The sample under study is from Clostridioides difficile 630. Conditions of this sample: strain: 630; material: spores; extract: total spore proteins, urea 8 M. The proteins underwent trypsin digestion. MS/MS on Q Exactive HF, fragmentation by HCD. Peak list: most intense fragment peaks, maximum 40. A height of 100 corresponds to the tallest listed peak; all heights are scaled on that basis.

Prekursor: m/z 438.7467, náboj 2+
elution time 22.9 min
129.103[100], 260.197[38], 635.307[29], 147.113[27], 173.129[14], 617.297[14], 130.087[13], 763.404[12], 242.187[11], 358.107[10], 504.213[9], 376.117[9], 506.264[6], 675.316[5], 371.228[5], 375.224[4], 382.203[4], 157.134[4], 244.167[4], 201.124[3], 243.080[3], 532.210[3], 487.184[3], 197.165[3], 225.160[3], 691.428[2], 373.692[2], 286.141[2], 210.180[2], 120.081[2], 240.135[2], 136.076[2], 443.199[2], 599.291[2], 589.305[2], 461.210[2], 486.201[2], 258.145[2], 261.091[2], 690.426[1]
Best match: LKEMDIK (99%)
Calculated mass: 875.4786 Da
Mass error: +0.2 ppm
Matched intensity: 84%
Bond coverage: 6 of 6
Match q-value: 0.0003
Protein match: Class III stress response-related ATPase, AAA+ superfamily (clpC, Q18CA9)
Organism: Clostridioides difficile
Observed mass: 875.479 Da
Annotation: 129.103 = y1-H2O; 130.087 = y1-NH3; 147.113 = y1; 225.160 = b2-NH3; 240.135 = KE-H2O internal; 242.187 = b2; 243.080 = EM-H2O internal; 258.145 = KE internal; 260.197 = y2; 261.091 = EM internal; 358.107 = EMD-H2O internal; 371.228 = b3; 373.692 = y6-NH3++; 375.224 = y3; 376.117 = EMD internal; 382.203 = y6++; 504.213 = KEMD internal; 506.264 = y4; 589.305 = a5; 599.291 = b5-H2O; 617.297 = b5; 635.307 = y5; 763.404 = y6